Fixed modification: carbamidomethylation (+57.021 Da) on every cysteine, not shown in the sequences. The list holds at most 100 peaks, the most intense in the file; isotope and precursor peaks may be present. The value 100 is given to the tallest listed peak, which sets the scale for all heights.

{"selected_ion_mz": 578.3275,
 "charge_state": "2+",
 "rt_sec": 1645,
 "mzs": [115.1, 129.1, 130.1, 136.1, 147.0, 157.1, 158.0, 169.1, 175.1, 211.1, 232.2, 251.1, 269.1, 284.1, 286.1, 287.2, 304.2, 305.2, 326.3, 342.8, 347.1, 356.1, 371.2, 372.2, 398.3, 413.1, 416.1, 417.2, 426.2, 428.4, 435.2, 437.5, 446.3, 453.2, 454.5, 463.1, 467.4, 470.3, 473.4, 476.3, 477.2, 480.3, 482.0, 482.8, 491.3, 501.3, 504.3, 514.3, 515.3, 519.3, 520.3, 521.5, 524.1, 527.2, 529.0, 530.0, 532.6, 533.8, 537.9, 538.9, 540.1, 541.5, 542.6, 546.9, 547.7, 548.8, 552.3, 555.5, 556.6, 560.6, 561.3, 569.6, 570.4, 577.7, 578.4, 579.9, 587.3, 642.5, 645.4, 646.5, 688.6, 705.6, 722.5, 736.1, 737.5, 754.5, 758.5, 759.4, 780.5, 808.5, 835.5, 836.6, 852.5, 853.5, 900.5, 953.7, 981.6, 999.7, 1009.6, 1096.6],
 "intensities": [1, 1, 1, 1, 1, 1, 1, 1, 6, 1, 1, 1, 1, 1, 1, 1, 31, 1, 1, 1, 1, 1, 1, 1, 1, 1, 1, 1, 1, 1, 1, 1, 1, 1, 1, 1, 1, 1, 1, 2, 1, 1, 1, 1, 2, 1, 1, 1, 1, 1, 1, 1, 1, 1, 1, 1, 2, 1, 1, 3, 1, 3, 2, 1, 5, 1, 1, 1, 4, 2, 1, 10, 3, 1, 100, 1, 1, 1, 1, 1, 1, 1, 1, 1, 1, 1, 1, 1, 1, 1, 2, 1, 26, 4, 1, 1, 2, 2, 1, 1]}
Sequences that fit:
  RVTIVPADER (0.99)
Formula: C49H86N16O16
Calculated mass: 1154.6408 Da
Identified fragments:
304.2  y2
852.5  b8
569.6  prec-H2O++
175.1  y1
853.5  b8 M+1
835.5  b8-NH3
999.7  y9
552.3  b5-NH3
587.3  y5
900.5  y8
470.3  b4
157.1  y1-H2O
287.2  y2-NH3
129.1  a1
836.6  b8-NH3 M+1

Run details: Species listed for the study: Rhizobium sp. Leaf68 and Sphingomonas sp. Leaf257. Proteins were digested with trypsin. The peptide ions were fragmented by HCD; the mass spectrometer was Orbitrap Fusion. Fragment masses are of low resolution, good to about 0.5 m/z.